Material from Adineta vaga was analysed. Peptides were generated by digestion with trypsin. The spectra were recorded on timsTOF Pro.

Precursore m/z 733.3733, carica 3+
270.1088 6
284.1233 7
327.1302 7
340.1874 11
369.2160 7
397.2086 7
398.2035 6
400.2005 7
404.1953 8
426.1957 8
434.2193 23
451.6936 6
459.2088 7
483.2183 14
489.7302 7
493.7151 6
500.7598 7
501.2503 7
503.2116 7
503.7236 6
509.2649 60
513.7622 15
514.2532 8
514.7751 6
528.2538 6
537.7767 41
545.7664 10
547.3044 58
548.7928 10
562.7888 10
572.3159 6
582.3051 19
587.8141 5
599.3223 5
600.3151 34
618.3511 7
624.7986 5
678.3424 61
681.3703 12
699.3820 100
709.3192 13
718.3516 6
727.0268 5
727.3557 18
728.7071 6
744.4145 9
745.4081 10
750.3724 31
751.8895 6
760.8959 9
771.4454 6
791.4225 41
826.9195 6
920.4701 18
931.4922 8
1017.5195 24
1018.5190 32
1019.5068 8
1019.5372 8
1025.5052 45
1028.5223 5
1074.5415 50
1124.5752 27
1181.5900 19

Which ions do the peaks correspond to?
434.2193 y3+
547.3044 y4+
678.3424 y5+
791.4225 y6+
920.4701 y7+
1017.5195 y8+
509.2649 y8++
1074.5415 y9+
537.7767 y9++
750.3724 y14++
400.2005 b3+
501.2503 b4+
600.3151 b5+
699.3820 b6+
1025.5052 b10+
1124.5752 b11+
562.7888 b11++
1181.5900 b12+
760.8959 b15++
582.3051 b5-H2O+
681.3703 b6-H2O+
751.8895 b15-H2O++
572.3159 a5+
270.1088 int PGD
284.1233 int GPE
327.1302 int PGDG
340.1874 int PEL
397.2086 int GPEL
426.1957 int PGDGV
483.2183 int PGDGVG

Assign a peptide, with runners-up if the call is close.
{"YHVTVVPGDGVGPELMLC(+57.02)VR": "almost certain"}